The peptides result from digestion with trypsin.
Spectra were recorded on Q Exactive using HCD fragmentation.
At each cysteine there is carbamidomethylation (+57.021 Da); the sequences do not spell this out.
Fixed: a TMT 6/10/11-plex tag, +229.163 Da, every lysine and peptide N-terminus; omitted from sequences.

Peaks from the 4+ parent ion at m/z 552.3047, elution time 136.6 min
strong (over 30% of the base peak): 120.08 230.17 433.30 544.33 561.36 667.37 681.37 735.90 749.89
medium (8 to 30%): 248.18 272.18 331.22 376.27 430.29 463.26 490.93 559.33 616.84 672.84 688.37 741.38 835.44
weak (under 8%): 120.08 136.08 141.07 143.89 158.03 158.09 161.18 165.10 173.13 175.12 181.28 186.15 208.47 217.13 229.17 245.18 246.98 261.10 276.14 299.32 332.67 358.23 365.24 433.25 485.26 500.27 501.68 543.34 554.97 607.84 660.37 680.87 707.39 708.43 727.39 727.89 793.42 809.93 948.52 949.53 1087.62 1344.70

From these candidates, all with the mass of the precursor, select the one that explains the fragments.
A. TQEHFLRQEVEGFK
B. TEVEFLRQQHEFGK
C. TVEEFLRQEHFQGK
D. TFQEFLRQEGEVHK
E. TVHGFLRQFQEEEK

C

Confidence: 0.99
Assigned peaks: 120.08 -> Imm-F; 230.17 -> tag ion; 276.14 -> int(FQ); 331.22 -> b1; 376.27 -> y1; 430.29 -> b2; 433.30 -> y2; 500.27 -> b10^3; 543.34 -> y3-H2O; 544.33 -> y3-NH3; 559.33 -> b3; 561.36 -> y3; 607.84 -> b8-H2O^2; 616.84 -> b8^2; 681.37 -> b9^2; 688.37 -> b4; 708.43 -> y4; 741.38 -> b10-NH3^2; 749.89 -> b10^2; 835.44 -> b5; 948.52 -> b6; 949.53 -> b6 iso1; 1344.70 -> b9-NH3